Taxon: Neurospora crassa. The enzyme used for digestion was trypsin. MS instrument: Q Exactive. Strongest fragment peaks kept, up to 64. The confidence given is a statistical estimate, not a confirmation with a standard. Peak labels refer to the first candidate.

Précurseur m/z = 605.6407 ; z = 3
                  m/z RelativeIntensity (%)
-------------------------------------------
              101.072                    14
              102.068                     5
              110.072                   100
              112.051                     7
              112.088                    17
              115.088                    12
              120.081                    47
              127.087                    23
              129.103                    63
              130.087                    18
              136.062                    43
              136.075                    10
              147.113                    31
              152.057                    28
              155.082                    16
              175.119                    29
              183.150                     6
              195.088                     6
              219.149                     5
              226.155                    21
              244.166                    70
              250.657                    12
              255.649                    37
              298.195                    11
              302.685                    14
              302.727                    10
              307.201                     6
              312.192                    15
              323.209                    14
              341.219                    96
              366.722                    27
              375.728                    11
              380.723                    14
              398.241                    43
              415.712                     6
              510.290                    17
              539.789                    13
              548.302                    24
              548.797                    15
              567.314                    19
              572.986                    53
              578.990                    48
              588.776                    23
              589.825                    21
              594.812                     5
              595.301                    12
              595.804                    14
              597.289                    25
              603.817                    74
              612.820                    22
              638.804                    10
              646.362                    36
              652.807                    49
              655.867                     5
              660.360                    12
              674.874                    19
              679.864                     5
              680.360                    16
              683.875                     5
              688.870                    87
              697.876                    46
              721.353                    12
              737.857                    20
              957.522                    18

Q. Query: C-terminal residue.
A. Lysine [K].

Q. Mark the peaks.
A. 147.113 is y1; 244.166 is y2; 341.219 is y3; 398.241 is y4; 957.522 is y10; 721.353 is b5; 588.776 is b10^2; 652.807 is b11^2; 737.857 is b13^2; 129.103 is y1-H2O; 130.087 is y1-NH3; 226.155 is y2-H2O; 323.209 is y3-H2O; 510.290 is b4-H3PO4; 255.649 is b4-H3PO4^2; 312.192 is b5-H3PO4^2; 380.723 is b6-H3PO4^2; 539.789 is b10-H3PO4^2; 603.817 is b11-H3PO4^2; 660.360 is b12-H3PO4^2; 688.870 is b13-H3PO4^2; 572.986 is precursor-H3PO4^3; 127.087 is internal-GP-CO; 155.082 is internal-GP; 195.088 is internal-HG; 101.072 is Q immonium; 110.072 is H immonium; 112.088 is R-NH3 immonium; 120.081 is F immonium

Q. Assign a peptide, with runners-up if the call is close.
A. RRQS(ph)IHGGFGQLGPPK (confidence 0.90)